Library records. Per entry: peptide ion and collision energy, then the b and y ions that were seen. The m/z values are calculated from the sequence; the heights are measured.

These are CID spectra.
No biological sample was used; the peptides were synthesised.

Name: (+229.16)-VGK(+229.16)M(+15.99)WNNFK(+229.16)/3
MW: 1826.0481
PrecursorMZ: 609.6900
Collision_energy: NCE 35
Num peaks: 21
188.642 3 y1^2+
329.239 32 b1
372.263 24 b3^2+
376.276 42 y1
386.260 6 b2
445.780 21 b4^2+
523.344 34 y2
538.820 23 b5^2+
542.776 3 y6^2+
595.841 32 b6^2+
637.387 44 y3
652.863 40 b7^2+
721.405 6 y7^2+
726.397 29 b8^2+
743.518 6 b3
749.916 100 y8^2+
751.430 68 y4
890.553 2 b4
937.509 16 y5
1084.545 3 y6
1451.787 2 b8

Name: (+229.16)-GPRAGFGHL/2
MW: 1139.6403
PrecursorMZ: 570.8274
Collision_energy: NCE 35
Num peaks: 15
269.161 3 y2
287.192 2 b1
326.182 2 y3
436.751 9 b7^2+
473.251 2 y4
505.280 100 b8^2+
530.272 2 y5
540.346 38 b3
601.309 3 y6
611.383 1 b4
668.404 2 b5
757.410 2 y7
815.473 3 b6
854.463 5 y8
872.494 7 b7

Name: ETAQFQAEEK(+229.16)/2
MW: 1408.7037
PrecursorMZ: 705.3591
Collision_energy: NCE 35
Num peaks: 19
231.098 3 b2
302.135 5 b3
376.276 100 y1
417.232 3 y5^2+
430.193 12 b4
490.766 54 y6^2+
505.318 92 y2
554.795 31 y7^2+
577.262 20 b5
590.314 40 y8^2+
634.361 86 y3
640.838 10 y9^2+
776.357 17 b7
833.457 69 y5
905.400 14 b8
980.525 65 y6
1034.443 13 b9
1108.584 4 y7
1179.621 3 y8

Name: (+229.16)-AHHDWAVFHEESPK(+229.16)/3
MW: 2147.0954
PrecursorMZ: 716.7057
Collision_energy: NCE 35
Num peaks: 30
301.207 2 b1
345.680 3 b4^2+
376.276 28 y1
438.266 3 b2
473.328 100 y2
474.238 38 b6^2+
478.256 11 y6^2+
523.772 16 b7^2+
551.790 5 y7^2+
560.361 10 y3
575.325 6 b3
597.306 9 b8^2+
601.324 3 y8^2+
636.843 2 y9^2+
665.836 10 b9^2+
689.403 19 y4
690.352 22 b4
730.357 10 b10^2+
787.396 2 y11^2+
794.878 25 b11^2+
818.446 13 y5
838.394 8 b12^2+
855.925 2 y12^2+
876.431 2 b5
924.455 2 y13^2+
947.469 4 b6
955.505 10 y6
1046.537 11 b7
1102.573 2 y7
1193.605 7 b8

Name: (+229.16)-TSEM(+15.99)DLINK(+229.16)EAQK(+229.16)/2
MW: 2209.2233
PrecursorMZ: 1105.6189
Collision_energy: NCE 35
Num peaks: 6
575.371 50 y3
701.445 75 y8^2+
809.355 50 b5
1061.672 25 y5
1175.715 50 y6
1401.883 100 y8